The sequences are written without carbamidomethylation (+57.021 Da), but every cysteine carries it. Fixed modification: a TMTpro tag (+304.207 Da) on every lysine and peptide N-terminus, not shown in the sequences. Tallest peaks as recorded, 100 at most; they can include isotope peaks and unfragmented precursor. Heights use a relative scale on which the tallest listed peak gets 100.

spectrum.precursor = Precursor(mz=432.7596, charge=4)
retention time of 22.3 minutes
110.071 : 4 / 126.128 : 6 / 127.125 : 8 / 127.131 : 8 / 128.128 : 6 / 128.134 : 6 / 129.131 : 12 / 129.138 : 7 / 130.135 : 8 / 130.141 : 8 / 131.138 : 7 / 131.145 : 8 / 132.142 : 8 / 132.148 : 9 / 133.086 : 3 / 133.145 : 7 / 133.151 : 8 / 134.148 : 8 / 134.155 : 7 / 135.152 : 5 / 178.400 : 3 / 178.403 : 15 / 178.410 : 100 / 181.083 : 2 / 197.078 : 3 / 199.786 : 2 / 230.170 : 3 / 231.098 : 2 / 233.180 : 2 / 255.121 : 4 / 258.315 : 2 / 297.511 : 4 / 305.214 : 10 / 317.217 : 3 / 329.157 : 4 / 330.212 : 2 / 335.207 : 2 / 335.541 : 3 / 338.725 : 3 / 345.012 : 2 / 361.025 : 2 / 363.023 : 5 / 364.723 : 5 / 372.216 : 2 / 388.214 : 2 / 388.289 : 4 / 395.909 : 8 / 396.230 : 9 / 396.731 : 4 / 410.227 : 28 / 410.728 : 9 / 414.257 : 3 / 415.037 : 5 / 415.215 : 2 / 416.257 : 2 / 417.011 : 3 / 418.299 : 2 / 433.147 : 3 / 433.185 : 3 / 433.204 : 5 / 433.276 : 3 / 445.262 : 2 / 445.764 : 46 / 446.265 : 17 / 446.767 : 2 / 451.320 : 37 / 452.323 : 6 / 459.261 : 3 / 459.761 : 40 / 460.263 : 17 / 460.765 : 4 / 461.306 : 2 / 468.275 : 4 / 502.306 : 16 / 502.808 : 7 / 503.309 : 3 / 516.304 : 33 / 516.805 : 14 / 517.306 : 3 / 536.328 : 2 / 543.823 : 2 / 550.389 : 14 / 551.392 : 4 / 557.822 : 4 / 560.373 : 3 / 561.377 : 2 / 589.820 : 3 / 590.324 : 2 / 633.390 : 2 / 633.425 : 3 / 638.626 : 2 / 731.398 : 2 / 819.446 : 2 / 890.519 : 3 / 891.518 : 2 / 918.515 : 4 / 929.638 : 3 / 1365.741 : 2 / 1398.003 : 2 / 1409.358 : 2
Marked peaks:
* 451.320 = y1
* 550.389 = y2
* 330.212 = b3^2
* 819.446 = b4
* 410.227 = b4^2
* 918.515 = b5
* 459.761 = b5^2
* 516.304 = b6^2
* 589.820 = b7^2
* 633.425 = y3-64
* 890.519 = a5
* 459.261 = int. VIM[+15.9949]V
* 305.214 = intact tag
* 126.128 = reporter ion
* 127.125 = reporter ion
* 127.131 = reporter ion
* 128.128 = reporter ion
* 128.134 = reporter ion
* 129.131 = reporter ion
* 129.138 = reporter ion
* 130.135 = reporter ion
* 130.141 = reporter ion
* 131.138 = reporter ion
* 131.145 = reporter ion
* 132.142 = reporter ion
* 132.148 = reporter ion
* 133.145 = reporter ion
* 133.151 = reporter ion
* 134.148 = reporter ion
* 134.155 = reporter ion
* 135.152 = reporter ion
* 410.728 = b4^2+i
* 452.323 = y1+i
* 460.263 = b5^2+i
* 460.765 = b5^2+2i
* 516.805 = b6^2+i
* 517.306 = b6^2+2i
* 551.392 = y2+i
* 590.324 = b7^2+i
* 891.518 = a5+i
ID: RPTCVIM[+15.9949]VK (99%)
Mass error: +0.6 ppm; Matched intensity: 51%; Source protein: H/ACA ribonucleoprotein complex subunit 2 (NHP2, Q9NX24); Residues: 122-130; Residues the ladder does not order: R1-T3

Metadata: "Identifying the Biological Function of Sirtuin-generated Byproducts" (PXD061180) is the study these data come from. Organism: Homo sapiens. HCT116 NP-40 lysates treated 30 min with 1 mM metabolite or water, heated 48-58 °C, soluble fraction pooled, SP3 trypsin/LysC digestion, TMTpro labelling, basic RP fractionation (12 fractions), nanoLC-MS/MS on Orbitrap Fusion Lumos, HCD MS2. Sample details: strain: HCT116; material: cell lysate; extract: soluble fraction after 48-58 °C heat gradient; multiplexed treatments: water control, O-acetyl-ADP-ribose, ADP-ribose, nicotinamide, NAD, AMP (1 mM each). Enzymatic digestion was performed using trypsin. The spectra come from Orbitrap Fusion Lumos, and fragmentation was by HCD.